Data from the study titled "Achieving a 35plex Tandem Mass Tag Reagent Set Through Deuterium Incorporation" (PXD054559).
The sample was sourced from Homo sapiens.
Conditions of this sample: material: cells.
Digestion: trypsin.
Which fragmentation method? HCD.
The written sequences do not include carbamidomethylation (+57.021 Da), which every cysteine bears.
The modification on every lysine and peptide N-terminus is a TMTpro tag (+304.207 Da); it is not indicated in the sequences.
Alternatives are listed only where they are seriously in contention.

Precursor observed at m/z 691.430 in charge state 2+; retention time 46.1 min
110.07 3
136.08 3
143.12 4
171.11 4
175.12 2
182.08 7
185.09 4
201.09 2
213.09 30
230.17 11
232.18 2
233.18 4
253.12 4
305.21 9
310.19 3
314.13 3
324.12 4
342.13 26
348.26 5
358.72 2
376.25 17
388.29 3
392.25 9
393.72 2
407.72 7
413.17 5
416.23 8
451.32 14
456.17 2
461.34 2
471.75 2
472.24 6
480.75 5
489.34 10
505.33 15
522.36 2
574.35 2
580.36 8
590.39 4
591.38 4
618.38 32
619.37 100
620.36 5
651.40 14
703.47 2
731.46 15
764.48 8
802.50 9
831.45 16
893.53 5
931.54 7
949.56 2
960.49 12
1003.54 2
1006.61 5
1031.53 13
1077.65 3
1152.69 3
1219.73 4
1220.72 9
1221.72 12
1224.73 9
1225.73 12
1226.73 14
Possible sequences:
1) ALEIAEK, 0.98
Molecular formula: C50[13C]14H110N10[15N]4O18
Theoretical neutral mass: 1380.8474 Da
Explained intensity: 29%
Cleavages seen: 6 of 6
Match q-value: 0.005
Organism: Homo sapiens
Precursor neutral mass: 1380.845 Da
Order not fixed by the main ion series: none
Annotation:
y1+ 451.32
y2+ 580.36
y3+ 651.40
y4+ 764.48
y5+ 893.53
y6+ 1006.61
b1+ 376.25
b2+ 489.34
b3+ 618.38
b4+ 731.46
b5+ 802.50
b6+ 931.54
a1+ 348.26
a2+ 461.34
a3+ 590.39
a4+ 703.47
intact tag 305.21